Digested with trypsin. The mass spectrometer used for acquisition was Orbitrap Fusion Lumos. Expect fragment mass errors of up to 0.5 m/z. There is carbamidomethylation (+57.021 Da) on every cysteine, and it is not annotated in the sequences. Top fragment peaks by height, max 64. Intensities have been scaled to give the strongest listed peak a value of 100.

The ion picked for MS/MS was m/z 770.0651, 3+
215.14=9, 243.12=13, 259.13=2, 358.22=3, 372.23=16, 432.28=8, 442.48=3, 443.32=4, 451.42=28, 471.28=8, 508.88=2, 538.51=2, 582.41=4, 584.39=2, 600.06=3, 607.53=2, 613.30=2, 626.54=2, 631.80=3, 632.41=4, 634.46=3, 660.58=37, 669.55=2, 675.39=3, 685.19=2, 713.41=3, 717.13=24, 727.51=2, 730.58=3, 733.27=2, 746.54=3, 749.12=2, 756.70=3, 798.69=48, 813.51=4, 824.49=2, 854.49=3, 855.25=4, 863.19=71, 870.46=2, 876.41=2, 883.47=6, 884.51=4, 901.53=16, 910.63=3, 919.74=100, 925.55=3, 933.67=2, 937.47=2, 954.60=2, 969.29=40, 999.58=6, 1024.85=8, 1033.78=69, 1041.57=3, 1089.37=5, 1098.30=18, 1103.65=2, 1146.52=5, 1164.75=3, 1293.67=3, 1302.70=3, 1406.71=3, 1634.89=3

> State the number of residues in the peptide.
Residue count: 20.

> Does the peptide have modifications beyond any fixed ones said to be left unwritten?
Modifications to report: none.

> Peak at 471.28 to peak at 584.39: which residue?
The step is 113.11; leucine or isoleucine (L/I) has residue mass 113.08 and matches it.

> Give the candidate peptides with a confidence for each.
LEEVLEYLGVFDPTRDGSLR
Reliability: very high, 99%
Next best: none close

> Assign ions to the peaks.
{"a2": 215.14, "b2": 243.12, "y3-NH3": 358.22, "b3": 372.23, "y4": 432.28, "a4": 443.32, "y8++": 451.42, "b4": 471.28, "y9++": 508.88, "y10++": 582.41, "b5": 584.39, "y11++": 631.80, "y12++": 660.58, "b6": 713.41, "y13++": 717.13, "y14++": 798.69, "y15++": 863.19, "b7": 876.41, "y8-H2O": 883.47, "y8": 901.53, "y16-H2O++": 910.63, "y16++": 919.74, "y17++": 969.29, "y9-NH3": 999.58, "y18-H2O++": 1024.85, "y18++": 1033.78, "y19++": 1098.30, "y12-NH3": 1302.70}

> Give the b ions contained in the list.
b2, b3, b4, b5, b6 and b7.

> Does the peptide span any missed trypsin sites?
The enzyme failed to cut after R15, giving a count of 1.

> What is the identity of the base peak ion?
The peak at m/z 919.74 is the ion y16++, which here means the last 16 residues (LEYLGVFDPTRDGSLR), charge 2+.